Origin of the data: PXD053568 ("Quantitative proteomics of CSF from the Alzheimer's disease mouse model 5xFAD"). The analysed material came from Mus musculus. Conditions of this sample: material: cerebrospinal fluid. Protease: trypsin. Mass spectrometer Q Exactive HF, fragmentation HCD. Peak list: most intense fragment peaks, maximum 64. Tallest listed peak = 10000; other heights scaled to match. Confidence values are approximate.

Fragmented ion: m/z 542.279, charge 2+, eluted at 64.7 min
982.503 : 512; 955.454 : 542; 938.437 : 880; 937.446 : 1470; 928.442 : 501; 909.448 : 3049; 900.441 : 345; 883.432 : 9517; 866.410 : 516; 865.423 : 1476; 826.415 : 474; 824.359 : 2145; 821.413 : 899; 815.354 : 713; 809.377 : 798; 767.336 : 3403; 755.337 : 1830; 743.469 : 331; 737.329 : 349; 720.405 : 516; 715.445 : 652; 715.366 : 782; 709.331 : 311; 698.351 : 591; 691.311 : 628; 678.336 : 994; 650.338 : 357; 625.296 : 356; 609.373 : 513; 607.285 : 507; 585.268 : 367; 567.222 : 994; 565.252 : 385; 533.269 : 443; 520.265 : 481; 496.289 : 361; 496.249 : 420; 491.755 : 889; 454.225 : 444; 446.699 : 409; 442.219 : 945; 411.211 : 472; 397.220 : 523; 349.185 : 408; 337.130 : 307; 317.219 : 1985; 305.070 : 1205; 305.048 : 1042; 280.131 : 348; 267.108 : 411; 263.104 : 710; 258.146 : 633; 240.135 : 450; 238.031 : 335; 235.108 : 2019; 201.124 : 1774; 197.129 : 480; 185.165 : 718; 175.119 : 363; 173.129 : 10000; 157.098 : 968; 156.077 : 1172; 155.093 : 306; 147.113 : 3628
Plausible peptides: {"TVGQLMDGLK with a sodium ion in place of a proton (+21.982 Da) (unlocalised)": 0.90}
Protein's organism: Mus musculus
Observed mass: 1082.543 Da
Annotation:
mz,ion
147.11,y_1
157.10,int(VG)
173.13,a_2
201.12,b_2
240.14,b_3-H2O
258.15,b_3
317.22,y_3
442.22,y_8^2+
454.23,y_4
491.76,y_9^2+
533.27,parent-H2O^2+
585.27,y_5
698.35,y_6
767.34,b_7
809.38,y_7-NH3
824.36,b_8
826.42,y_7
865.42,y_8-H2O
866.41,y_8-NH3
883.43,y_8
909.45,a_9
937.45,b_9
982.50,y_9